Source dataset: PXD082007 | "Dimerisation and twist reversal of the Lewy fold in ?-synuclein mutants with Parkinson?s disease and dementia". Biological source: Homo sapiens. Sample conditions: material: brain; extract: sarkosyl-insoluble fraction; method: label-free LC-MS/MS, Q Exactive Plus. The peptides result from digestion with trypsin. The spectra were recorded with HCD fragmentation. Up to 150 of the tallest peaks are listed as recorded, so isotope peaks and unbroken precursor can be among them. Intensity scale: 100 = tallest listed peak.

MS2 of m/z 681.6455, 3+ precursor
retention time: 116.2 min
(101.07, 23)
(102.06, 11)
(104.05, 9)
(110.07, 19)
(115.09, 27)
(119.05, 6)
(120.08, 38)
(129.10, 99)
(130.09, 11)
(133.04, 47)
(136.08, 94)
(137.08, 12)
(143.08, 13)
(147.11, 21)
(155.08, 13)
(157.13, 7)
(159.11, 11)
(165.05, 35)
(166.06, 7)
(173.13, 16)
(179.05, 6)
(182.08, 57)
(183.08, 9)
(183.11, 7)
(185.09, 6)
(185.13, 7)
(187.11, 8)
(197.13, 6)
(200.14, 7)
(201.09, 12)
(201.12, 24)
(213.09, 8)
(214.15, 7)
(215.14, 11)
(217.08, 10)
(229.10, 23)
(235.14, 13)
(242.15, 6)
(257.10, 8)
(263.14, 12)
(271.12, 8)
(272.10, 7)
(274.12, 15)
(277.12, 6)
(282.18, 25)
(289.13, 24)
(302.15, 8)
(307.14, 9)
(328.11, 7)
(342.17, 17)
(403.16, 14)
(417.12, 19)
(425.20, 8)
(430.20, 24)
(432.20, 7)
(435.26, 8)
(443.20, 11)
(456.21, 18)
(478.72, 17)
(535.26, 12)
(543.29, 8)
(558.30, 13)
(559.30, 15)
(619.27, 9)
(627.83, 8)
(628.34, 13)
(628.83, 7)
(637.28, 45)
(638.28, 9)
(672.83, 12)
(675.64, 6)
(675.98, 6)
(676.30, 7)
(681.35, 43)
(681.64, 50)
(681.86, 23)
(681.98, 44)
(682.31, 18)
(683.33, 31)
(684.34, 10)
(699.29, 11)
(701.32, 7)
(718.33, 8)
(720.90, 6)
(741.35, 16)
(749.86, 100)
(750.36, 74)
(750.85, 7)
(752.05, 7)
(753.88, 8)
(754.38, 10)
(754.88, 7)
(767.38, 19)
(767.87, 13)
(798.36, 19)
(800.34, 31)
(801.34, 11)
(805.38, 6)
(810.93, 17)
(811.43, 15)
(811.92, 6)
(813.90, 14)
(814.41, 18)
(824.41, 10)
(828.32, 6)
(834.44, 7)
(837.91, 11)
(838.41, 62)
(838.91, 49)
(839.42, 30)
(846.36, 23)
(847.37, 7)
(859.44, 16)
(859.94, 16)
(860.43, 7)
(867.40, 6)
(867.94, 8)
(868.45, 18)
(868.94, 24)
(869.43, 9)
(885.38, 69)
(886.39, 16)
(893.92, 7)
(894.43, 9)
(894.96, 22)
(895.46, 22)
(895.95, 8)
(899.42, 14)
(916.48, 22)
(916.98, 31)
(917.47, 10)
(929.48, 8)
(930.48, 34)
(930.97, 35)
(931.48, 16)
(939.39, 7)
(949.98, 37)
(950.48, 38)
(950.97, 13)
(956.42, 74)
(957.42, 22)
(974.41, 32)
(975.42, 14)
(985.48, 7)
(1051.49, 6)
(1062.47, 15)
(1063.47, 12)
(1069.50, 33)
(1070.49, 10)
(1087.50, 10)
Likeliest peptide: C[+39.9949]IC[+57.0215]KPGFQLASDGRYC[+57.0215]K - favoured
Peaks accounted for: Q immonium = 101.07 | F immonium = 120.08 | y1-H2O = 129.10 | y1-NH3 = 130.09 | C(cam) immonium = 133.04 | Y immonium = 136.08 | Y immonium isotope = 137.08 | y1 = 147.11 | a2 = 229.10 | b2 = 257.10 | y2-H2O = 289.13 | internal PGF = 302.15 | y2 = 307.14 | y5++ = 342.17 | b3 = 417.12 | y7++ = 443.20 | y8++ = 478.72 | y9++ = 535.26 | internal PGFQL = 543.29 | y11++ = 672.83 | precursor-H2O+++ = 675.64 | precursor-H2O+++ isotope = 675.98 | precursor+++ = 681.64 | precursor+++ isotope = 681.98 | precursor+++ 2nd isotope = 682.31 | y5 = 683.33 | y5 isotope = 684.34 | b6 = 699.29 | y12++ = 701.32 | y13-NH3++ = 741.35 | y13++ = 749.86 | y13++ isotope = 750.36 | y13++ 2nd isotope = 750.85 | y6 = 798.36 | y14-NH3++ = 805.38 | y14++ = 813.90 | y14++ isotope = 814.41 | b7 = 846.36 | b7 isotope = 847.37 | y7 = 885.38 | y7 isotope = 886.39 | y15++ = 893.92 | y15++ isotope = 894.43 | y8-NH3 = 939.39 | y8 = 956.42 | y8 isotope = 957.42 | b8 = 974.41 | b8 isotope = 975.42 | y9-H2O = 1051.49 | y9 = 1069.50 | b9-NH3 = 1070.49 | b9 = 1087.50